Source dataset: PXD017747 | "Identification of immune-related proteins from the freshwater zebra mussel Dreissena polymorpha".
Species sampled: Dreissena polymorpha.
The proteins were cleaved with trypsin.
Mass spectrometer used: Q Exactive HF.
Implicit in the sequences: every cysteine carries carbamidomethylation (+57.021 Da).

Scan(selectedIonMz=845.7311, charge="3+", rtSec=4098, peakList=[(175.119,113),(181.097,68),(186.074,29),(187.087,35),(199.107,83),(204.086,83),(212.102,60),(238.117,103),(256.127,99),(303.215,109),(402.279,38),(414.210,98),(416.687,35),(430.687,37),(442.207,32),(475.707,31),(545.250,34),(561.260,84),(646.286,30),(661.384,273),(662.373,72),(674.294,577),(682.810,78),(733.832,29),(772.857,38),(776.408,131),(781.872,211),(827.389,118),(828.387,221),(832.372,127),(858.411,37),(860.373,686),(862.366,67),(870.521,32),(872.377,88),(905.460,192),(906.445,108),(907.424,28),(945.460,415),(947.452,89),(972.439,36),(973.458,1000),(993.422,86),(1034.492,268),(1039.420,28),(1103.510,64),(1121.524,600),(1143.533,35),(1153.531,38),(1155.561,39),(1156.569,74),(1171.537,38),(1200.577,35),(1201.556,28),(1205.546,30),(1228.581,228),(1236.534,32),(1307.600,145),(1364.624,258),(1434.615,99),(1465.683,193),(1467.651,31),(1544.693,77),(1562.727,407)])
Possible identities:
- DRCLEWLPTGWSEEDCVVRK (prob. 0.99)
Theoretical neutral mass: 2534.1682 Da; Mass error: +1.3 ppm; Explained intensity: 78%; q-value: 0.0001; Protein: C-type lectin domain-containing protein (DPMN_120868, A0A9D4GPR0); Residues: 190-209; Observed mass: 2534.171 Da
Marked peaks:
303.215	y(2)
402.279	y(3)
661.384	y(5)
776.408	y(6)
905.460	y(7)
1034.492	y(8)
1121.524	y(9)
561.260	y(9)++
1307.600	y(10)
1364.624	y(11)
682.810	y(11)++
1465.683	y(12)
1562.727	y(13)
781.872	y(13)++
545.250	b(4)
674.294	b(5)
860.373	b(6)
430.687	b(6)++
973.458	b(7)
1171.537	b(9)
1228.581	b(10)
1103.510	y(9)-H2O
1544.693	y(13)-H2O
772.857	y(13)-H2O++
1201.556	y(19)-H2O++
1153.531	b(9)-H2O
832.372	a(6)
945.460	a(7)
1200.577	a(10)
181.097	PT-H2O internal
199.107	PT internal
238.117	PTG-H2O internal
256.127	PTG internal
442.207	PTGW internal